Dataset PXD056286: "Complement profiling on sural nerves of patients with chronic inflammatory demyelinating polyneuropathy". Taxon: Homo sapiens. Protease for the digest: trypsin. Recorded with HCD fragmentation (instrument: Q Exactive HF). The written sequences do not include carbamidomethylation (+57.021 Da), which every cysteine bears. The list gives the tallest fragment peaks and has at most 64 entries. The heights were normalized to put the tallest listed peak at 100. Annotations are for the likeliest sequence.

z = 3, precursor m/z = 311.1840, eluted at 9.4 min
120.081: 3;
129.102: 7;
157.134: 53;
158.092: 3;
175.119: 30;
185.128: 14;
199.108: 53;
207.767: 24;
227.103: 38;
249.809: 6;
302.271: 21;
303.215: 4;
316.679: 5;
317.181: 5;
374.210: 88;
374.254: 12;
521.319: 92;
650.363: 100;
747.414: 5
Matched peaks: 175.119 y1+, 303.215 y2+, 374.254 y3+, 521.319 y4+, 650.363 y5+, 747.414 y6+, 374.210 y6++, 249.809 y6+++, 185.128 b2+, 158.092 y1-NH3+, 316.679 y5-H2O++, 157.134 a2+, 199.108 int PE-CO, 227.103 int PE, 120.081 imm(F)
Possible peptides:
* LAPEFAKR [0.99]
PTMs: none; Calculated mass: 930.5287 Da; Precursor mass error: +1.6 ppm; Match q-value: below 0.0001